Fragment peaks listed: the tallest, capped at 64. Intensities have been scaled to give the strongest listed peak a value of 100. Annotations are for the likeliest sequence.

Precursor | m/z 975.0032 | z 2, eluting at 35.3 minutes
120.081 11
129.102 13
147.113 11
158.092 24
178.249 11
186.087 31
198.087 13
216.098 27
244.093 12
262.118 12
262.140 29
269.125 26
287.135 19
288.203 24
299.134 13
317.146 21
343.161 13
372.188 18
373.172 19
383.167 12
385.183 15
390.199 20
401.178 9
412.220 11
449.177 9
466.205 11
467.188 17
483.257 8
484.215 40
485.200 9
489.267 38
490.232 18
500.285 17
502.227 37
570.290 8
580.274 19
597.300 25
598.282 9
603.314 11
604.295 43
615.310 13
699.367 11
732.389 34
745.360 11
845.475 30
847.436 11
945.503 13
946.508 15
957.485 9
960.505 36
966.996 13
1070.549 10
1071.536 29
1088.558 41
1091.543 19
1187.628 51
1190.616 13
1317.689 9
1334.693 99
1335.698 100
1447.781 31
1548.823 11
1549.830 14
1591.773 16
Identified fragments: 147.113 y1; 262.140 y2; 390.199 y3; 489.267 y4; 604.295 y5; 732.389 y6; 845.475 y7; 960.505 y8; 1088.558 y9; 1187.628 y10; 1334.693 y11; 1447.781 y12; 1548.823 y13; 186.087 b2; 287.135 b3; 401.178 b4; 502.227 b5; 615.310 b6; 129.102 y1-H2O; 372.188 y3-H2O; 373.172 y3-NH3; 1070.549 y9-H2O; 1071.536 y9-NH3; 269.125 b3-H2O; 383.167 b4-H2O; 484.215 b5-H2O; 485.200 b5-NH3; 597.300 b6-H2O; 598.282 b6-NH3; 158.092 a2; 198.087 internal TN-H2O; 216.098 internal TN; 244.093 internal QD; 299.134 internal TNT-H2O; 317.146 internal TNT; 343.161 internal VQD; 490.232 internal FVQD; 120.081 F immonium; 1335.698 y11 13C; 1549.830 y13 13C
Interpretation: NATNTIFVQDIKDVQDK
Confidence in the match: 0.99
Calculated monoisotopic mass: 1947.9902 Da | Protein: Peptidase (D2S45_09500, A0A3R7W091) | Protein positions: 379-395 | Organism: Prevotella intermedia | Specificity: one end was not made by the enzyme | Order not fixed by the main ion series: N1-A2

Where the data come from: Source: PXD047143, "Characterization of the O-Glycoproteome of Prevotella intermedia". The sample material stems from Prevotella intermedia ATCC 25611 = DSM 20706. Recorded for this sample: strain: ATCC 25611. Enzymatic digestion was performed using trypsin. Mass spectrometer used: Orbitrap Fusion Lumos.